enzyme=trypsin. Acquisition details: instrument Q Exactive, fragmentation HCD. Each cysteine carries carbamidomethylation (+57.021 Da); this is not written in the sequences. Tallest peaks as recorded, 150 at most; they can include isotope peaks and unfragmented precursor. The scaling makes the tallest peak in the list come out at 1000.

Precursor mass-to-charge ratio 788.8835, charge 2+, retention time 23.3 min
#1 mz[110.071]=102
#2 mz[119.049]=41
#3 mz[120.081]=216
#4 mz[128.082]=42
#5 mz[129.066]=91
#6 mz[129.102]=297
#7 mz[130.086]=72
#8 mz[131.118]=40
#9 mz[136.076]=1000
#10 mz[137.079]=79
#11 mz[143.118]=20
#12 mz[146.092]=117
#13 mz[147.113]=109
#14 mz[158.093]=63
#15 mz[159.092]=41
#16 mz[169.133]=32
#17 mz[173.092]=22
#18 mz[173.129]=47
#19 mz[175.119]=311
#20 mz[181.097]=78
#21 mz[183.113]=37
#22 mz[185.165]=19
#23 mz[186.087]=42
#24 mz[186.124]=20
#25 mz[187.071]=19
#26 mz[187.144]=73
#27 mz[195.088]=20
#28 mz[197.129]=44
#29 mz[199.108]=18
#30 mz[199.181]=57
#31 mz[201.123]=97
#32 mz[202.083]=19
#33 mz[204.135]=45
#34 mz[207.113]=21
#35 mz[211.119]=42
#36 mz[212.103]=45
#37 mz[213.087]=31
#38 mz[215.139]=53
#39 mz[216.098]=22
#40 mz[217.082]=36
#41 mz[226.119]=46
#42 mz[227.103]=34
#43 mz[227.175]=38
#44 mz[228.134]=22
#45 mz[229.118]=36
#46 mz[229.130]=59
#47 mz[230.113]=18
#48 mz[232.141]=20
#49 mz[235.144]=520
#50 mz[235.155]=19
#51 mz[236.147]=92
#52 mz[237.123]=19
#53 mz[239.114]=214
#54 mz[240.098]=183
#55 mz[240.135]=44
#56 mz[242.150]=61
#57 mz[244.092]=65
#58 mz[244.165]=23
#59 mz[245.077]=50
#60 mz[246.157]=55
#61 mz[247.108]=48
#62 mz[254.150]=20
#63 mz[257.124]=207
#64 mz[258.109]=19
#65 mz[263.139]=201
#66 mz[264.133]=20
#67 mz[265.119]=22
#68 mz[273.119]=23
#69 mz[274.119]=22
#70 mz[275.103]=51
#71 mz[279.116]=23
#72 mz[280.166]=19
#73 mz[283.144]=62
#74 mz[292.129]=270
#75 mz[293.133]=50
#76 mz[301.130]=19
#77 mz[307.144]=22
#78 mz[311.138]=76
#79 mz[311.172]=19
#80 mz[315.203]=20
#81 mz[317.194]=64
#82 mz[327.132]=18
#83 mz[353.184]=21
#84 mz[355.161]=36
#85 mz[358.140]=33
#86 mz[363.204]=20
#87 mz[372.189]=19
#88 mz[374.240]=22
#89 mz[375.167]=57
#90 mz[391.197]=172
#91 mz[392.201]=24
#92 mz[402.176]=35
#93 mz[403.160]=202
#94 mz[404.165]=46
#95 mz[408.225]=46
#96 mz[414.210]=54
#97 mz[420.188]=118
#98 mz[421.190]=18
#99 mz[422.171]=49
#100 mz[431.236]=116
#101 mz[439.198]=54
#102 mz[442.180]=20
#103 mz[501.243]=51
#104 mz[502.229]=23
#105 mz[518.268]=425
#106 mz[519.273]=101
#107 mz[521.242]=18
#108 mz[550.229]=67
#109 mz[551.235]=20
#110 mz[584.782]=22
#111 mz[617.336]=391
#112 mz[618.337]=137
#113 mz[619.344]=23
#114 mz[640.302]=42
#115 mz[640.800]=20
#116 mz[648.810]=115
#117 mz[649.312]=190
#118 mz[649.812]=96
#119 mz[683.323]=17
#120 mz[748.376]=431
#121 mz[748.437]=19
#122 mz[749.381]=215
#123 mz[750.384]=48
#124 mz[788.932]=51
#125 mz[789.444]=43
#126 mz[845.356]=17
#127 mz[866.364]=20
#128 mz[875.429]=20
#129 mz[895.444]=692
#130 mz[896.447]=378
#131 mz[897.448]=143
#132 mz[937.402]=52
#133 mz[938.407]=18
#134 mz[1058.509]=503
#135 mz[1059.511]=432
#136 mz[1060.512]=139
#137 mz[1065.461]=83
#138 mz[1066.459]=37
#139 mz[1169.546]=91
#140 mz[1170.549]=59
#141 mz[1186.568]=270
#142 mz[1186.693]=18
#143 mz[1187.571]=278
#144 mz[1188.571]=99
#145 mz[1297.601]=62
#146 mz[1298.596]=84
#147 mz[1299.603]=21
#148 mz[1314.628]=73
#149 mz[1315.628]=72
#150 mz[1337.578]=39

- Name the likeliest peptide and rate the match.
  VYQQYFMVSNAAR
Estimated confidence: very high
Other candidates: none in contention

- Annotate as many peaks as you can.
  120.08 Imm-F
136.08 Imm-Y
137.08 Imm-Y M+1
158.09 y1-NH3
175.12 y1
186.09 int NA
202.08 int SN
229.13 y2-NH3
235.14 a2
236.15 a2 M+1
246.16 y2
257.12 int QQ
263.14 b2
264.13 int YQ-CO
273.12 int SNA
279.12 int FM
283.14 int YF-CO
292.13 int YQ
293.13 int YQ M+1
311.14 int YF
317.19 y3
363.20 a3
372.19 int VSNA
391.20 b3
392.20 b3 M+1
414.21 y4-NH3
420.19 int YQQ
421.19 int YQQ M+1
431.24 y4
439.20 int QYF
442.18 int YFM
501.24 b4-H2O
502.23 b4-NH3
518.27 y5
519.27 y5 M+1
521.24 y9-NH3 2+
584.78 y10-H2O 2+
617.34 y6
618.34 y6 M+1
619.34 y6 M+2
648.81 y11-H2O 2+
748.38 y7
749.38 y7 M+1
750.38 y7 M+2
895.44 y8
896.45 y8 M+1
897.45 y8 M+2
1058.51 y9
1059.51 y9 M+1
1060.51 y9 M+2
1169.55 y10-NH3
1170.55 y10-NH3 M+1
1186.57 y10
1187.57 y10 M+1
1188.57 y10 M+2
1297.60 y11-NH3
1298.60 y11-NH3 M+1
1299.60 y11-NH3 M+2
1314.63 y11
1315.63 y11 M+1

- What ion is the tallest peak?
  Peak at m/z 136.076, assigned Imm-Y: the immonium ion of tyrosine.

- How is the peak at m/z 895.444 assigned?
  m/z 895.444 corresponds to y8, i.e. the last 8 residues (FMVSNAAR), charge 1+.